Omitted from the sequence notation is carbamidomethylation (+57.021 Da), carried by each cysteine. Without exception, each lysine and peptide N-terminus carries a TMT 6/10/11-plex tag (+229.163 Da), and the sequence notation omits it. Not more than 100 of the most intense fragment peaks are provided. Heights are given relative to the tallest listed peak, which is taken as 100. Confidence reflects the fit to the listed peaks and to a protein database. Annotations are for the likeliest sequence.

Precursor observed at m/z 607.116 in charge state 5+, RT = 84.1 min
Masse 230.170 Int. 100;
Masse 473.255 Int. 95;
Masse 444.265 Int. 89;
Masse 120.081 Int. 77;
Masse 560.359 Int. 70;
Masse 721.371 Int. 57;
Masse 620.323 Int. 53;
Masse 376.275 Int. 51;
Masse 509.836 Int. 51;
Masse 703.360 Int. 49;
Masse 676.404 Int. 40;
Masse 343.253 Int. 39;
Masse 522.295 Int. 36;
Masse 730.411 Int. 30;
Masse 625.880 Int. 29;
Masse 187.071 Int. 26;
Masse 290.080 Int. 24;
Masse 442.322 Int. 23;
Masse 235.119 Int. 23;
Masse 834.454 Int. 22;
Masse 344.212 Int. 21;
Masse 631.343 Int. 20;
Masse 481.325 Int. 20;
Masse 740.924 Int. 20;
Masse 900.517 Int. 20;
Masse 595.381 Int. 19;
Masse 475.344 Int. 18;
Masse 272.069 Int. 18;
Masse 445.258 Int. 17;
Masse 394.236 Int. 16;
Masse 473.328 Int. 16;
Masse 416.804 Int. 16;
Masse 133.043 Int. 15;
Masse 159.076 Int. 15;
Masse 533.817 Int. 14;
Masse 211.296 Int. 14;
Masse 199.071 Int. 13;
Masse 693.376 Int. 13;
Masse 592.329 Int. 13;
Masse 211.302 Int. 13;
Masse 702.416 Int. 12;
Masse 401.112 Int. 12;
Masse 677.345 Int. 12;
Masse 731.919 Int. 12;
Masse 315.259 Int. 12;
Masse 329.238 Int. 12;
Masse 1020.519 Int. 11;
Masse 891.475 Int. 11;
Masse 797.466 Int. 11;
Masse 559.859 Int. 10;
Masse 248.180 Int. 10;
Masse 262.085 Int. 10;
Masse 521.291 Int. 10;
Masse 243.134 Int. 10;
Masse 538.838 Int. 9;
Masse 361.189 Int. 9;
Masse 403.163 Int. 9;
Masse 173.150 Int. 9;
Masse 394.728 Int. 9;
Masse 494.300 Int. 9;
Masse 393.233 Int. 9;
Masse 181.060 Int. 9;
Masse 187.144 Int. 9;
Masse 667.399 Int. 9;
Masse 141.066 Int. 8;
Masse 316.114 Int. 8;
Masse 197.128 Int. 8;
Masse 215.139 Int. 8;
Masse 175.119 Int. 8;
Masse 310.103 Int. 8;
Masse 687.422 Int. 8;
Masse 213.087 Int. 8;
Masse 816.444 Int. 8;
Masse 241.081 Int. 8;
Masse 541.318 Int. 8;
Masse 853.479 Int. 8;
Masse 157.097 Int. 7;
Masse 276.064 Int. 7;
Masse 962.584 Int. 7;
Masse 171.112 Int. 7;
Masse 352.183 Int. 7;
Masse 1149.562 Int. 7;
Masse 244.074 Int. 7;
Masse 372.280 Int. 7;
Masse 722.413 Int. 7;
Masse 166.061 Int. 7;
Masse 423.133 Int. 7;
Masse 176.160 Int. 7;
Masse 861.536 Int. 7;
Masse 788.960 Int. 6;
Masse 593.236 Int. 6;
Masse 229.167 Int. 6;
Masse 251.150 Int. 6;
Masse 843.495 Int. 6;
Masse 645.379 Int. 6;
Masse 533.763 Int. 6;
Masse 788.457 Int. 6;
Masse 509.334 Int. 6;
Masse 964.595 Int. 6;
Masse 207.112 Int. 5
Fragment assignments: 376.275 y_1 | 475.344 y_2 | 416.804 y_3^2+ | 481.325 y_4^2+ | 509.836 y_5^2+ | 560.359 y_6^2+ | 625.880 y_7^2+ | 676.404 y_8^2+ | 740.924 y_9^2+ | 797.466 y_10^2+ | 344.212 b_1 | 473.255 b_2 | 620.323 b_3 | 721.371 b_4 | 834.454 b_5 | 891.475 b_6 | 1020.519 b_7 | 1149.562 b_8 | 667.399 y_8-H2O^2+ | 731.919 y_9-H2O^2+ | 788.457 y_10-H2O^2+ | 788.960 y_10-NH3^2+ | 853.479 y_11-NH3^2+ | 703.360 b_4-H2O | 816.444 b_5-H2O | 445.258 a_2 | 592.329 a_3 | 693.376 a_4 | 141.066 internal-TG-H2O | 159.076 internal-TG | 171.112 internal-LG | 187.071 internal-GE | 187.144 internal-TL-CO | 197.128 internal-TL-H2O | 215.139 internal-TL | 243.134 internal-EL | 262.085 internal-EC-CO | 272.069 internal-EC-H2O | 290.080 internal-EC | 316.114 internal-GEE | 403.163 internal-CEL | 645.379 internal-TGEK | 120.081 imm(F) | 133.043 imm(C(cam)) | 230.170 cleaved tag
Likeliest peptide: NEFTLGEECELETMTGEKVK
Probability: 99%
Mods: only the fixed ones
Theoretical neutral mass: 3030.5498 Da
Share of listed intensity explained: 61%
Bonds covered: 18 of 19
Protein: Fatty acid-binding protein, liver (Fabp1, P12710)
Position in protein: 61-80
Observed mass: 3030.544 Da
Stretches of unproven order: C9-E10

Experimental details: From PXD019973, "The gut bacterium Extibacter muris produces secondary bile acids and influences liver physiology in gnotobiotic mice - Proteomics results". The sample was sourced from Mus musculus. Sample conditions: material: liver. Protein cleavage by trypsin. The instrument was Q Exactive HF.